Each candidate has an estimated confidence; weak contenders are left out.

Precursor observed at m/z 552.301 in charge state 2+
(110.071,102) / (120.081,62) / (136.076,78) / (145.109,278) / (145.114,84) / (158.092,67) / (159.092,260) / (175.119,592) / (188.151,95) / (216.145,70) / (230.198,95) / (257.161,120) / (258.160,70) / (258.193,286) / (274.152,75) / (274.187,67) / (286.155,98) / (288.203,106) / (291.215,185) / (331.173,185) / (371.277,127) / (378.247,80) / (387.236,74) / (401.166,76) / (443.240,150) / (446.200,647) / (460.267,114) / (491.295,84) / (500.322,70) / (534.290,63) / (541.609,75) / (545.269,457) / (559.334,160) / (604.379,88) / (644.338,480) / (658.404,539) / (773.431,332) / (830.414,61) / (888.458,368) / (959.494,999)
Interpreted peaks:
175.119  y1 +R
274.187  y2 +V
460.267  y3 +W
559.334  y4 +V
658.404  y5 +V
773.431  y6 +D
888.458  y7 +D
216.145  b1 +[iTRAQ4plex]-A
331.173  b2 +D
446.200  b3 +D
545.269  b4 +V
644.338  b5 +V
830.414  b6 +W
158.092  y1-NH3
257.161  y2-NH3
443.240  y3-NH3
188.151  a1
258.160  int VW-CO
286.155  int VW
159.092  imm. W
145.109  cleaved tag
Sequence: [iTRAQ4plex]-ADDVVWVR
Confidence: very high
Next best: none found
Elemental formula: C47[13C]3H78N13[15N]O14; Calculated monoisotopic mass: 1102.5893 Da; Backbone bonds with an ion: 7 of 7; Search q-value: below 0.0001; Protein: Aspartate--tRNA ligase, cytoplasmic (Dars1, Q922B2); Taxon: Mus musculus; Measured neutral mass: 1102.587 Da; Residues the ladder does not order: none

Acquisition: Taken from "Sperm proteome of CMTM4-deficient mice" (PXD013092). Origin (species): Mus musculus. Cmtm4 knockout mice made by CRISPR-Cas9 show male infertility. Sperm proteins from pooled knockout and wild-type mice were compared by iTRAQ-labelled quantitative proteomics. Conditions of this sample: material: sperm; itraq mix: Cmtm4 knockout and wild type. Protein digestion was performed with trypsin. The instrument used was Q Exactive.